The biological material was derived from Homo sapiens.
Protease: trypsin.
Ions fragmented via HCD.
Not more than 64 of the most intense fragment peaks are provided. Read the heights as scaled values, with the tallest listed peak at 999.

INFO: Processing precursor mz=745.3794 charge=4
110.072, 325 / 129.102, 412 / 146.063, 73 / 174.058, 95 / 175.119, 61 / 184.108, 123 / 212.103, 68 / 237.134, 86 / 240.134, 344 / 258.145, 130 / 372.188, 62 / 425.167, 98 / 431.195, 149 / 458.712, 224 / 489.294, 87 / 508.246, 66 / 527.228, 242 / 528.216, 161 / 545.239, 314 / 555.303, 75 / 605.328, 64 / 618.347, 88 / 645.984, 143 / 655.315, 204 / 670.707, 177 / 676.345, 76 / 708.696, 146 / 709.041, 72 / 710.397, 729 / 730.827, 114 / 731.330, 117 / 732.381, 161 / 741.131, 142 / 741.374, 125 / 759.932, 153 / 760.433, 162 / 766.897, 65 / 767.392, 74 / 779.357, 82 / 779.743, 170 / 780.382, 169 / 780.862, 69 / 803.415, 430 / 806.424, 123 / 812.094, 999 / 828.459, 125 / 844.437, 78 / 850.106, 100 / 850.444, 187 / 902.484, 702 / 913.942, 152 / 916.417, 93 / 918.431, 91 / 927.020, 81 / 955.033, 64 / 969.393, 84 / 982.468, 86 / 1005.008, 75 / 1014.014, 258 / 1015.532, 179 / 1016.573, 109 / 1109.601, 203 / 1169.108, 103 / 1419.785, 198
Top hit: (+42.01)-MEKNPPDDTGPVHVPLGHIVANEKWR
Reliability: 0.99
Next best: none in contention
PTMs: acetylation on the N-terminus; Share of listed intensity explained: 71%; Protein match: Fanconi anemia core complex-associated protein 24 (FAAP24, Q9BTP7); Protein positions: 1-26; Protein's organism: Homo sapiens; Precursor neutral mass: 2977.488 Da
Peak annotations: y1 at 175.119, y3 at 489.294, y5 at 732.381, y6 at 803.415, y7 at 902.484, y10++ at 605.328, y12 at 1419.785, y12++ at 710.397, y13++ at 759.932, y14++ at 828.459, y17++ at 955.033, y18+++ at 670.707, y19+++ at 709.041, y21++ at 1169.108, y21+++ at 779.743, y22+++ at 812.094, y23+++ at 850.106, b1 at 174.058, b3 at 431.195, b4 at 545.239, b8 at 969.393, b13++ at 730.827, b17++ at 913.942, b18++ at 982.468, b18+++ at 655.315, b4-H2O at 527.228, b4-NH3 at 528.216, a1 at 146.063, internal-NP-CO at 184.108, internal-NP at 212.103, internal-VH at 237.134, internal-EK-H2O at 240.134, internal-EK at 258.145, internal-EKN at 372.188, internal-PPDD at 425.167, Imm-H at 110.072, b13++ iso1 at 731.330, y13++ iso1 at 760.433, y23+++ iso1 at 850.444